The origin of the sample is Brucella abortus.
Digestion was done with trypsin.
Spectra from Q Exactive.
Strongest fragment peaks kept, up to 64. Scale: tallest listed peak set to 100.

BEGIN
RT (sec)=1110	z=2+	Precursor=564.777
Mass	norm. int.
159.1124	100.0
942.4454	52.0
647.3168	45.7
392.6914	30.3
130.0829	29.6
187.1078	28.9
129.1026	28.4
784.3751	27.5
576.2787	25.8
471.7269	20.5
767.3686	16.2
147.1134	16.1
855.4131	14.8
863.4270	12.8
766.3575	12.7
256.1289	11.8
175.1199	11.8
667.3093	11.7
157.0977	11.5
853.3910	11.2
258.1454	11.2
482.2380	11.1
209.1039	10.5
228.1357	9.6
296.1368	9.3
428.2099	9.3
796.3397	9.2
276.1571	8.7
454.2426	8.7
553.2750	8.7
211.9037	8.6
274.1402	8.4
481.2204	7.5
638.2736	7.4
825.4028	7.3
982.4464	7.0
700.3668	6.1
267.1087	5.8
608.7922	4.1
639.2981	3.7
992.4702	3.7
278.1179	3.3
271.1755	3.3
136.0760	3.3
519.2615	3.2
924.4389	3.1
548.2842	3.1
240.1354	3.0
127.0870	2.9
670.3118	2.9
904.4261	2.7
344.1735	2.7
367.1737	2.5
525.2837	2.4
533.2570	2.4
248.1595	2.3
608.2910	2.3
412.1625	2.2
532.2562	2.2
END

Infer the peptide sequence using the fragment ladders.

The 2+ precursor ion, m/z 564.777, has neutral mass 1127.539 Da.

y ions: C-terminus first, starting mass water plus a proton (19.018):
y1 147.1134: +128.0956 = K
y2 276.1571: +129.0437 = E
y4 519.2615: +243.1044 = a mass that would fit D + K, or D + Q, or E + N, or G + W
y5 576.2787: +57.0172 = G
y6 647.3168: +71.0381 = A
y7 784.3751: +137.0583 = H
y8 855.4131: +71.0380 = A
y9 942.4454: +87.0323 = S
From the final y ion to the full peptide (MH+): 186.10 = a mass that would fit S + V

Reading from the N-terminal end, the b series starts at a proton (1.007):
b2 187.1078: +186.1005 = a mass that would fit S + V
b3 274.1402: +87.0324 = S
b5 482.2380: +208.0978 = a mass that would fit A + H
b6 553.2750: +71.0370 = A
b ion 853.3910: +300.1160 = a mass that would fit H + Y, or N + W
b ion 982.4464: +129.0554 = E
Subtracting water and the last b ion from MH+: 128.09 = K

What the steps support is [186.1005]SAHAG[243.1044]EK; they leave the rest open.

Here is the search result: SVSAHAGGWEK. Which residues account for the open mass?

SV accounts for the 186.1005 gap (calc. 186.100).
GW accounts for the 243.1044 gap (calc. 243.101).
Peptide mass: 1127.536 Da (calculated).

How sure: very strong
Peak identities: 159.1124 a(2), 942.4454 y(9), 647.3168 y(6), 392.6914 y(7)^2, 187.1078 b(2), 129.1026 y(1)-H2O, 784.3751 y(7), 576.2787 y(5), 471.7269 y(9)^2, 147.1134 y(1), 855.4131 y(8), 256.1289 b(3)-H2O, 853.3910 b(9), 258.1454 y(2)-H2O, 482.2380 b(5), 209.1039 internal-AH, 296.1368 internal-SAH, 428.2099 y(8)^2, 276.1571 y(2), 454.2426 a(5), 553.2750 b(6), 274.1402 b(3), 825.4028 a(9), 982.4464 b(10), 519.2615 y(4), 924.4389 y(9)-H2O, 367.1737 internal-SAHA